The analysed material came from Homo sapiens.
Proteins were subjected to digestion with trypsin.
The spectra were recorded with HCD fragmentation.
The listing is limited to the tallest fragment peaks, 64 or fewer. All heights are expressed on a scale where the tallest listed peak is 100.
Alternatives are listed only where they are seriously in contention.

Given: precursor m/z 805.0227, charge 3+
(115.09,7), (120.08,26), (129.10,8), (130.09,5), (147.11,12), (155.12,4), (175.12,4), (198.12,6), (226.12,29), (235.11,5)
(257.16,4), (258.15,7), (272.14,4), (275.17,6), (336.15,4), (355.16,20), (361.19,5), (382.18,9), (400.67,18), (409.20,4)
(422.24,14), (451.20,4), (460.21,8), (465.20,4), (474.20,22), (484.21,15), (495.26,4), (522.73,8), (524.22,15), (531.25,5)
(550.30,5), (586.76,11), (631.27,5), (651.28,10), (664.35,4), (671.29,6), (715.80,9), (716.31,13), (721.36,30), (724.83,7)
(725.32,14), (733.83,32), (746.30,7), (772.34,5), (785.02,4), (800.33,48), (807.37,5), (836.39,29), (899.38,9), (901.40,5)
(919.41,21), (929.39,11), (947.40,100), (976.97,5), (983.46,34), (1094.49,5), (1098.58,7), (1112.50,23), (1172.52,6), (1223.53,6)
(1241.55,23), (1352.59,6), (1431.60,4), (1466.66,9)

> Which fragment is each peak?
120.08 -> F immonium, 129.10 -> y1-H2O, 130.09 -> y1-NH3, 147.11 -> y1, 198.12 -> int. PQ-CO, 226.12 -> int. PQ, 257.16 -> y2-H2O, 258.15 -> y2-NH3, 272.14 -> b2, 275.17 -> y2, 336.15 -> b5++, 355.16 -> int. PQE, 400.67 -> b6++, 409.20 -> b3, 422.24 -> y3, 465.20 -> b7-H2O++, 474.20 -> b7++, 484.21 -> int. PQEE, 522.73 -> b8++, 524.22 -> b4, 550.30 -> y4, 586.76 -> b9++, 631.27 -> int. PQEEF, 651.28 -> b10++, 664.35 -> y5, 671.29 -> b5, 715.80 -> b11++, 716.31 -> b11++ isotope, 721.36 -> y6, 724.83 -> y12-H2O++, 725.32 -> y12-NH3++, 733.83 -> y12++, 746.30 -> int. PQEEFD, 772.34 -> a6, 800.33 -> b6, 807.37 -> y13++, 836.39 -> y7, 919.41 -> a7, 929.39 -> b7-H2O, 947.40 -> b7, 983.46 -> y8, 1094.49 -> y9-H2O, 1112.50 -> y9, 1172.52 -> b9, 1223.53 -> y10-H2O, 1241.55 -> y10, 1352.59 -> y11-NH3, 1466.66 -> y12

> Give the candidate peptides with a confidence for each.
1. DRHDFEFPQEEFDGNQFQK | almost certain, 99%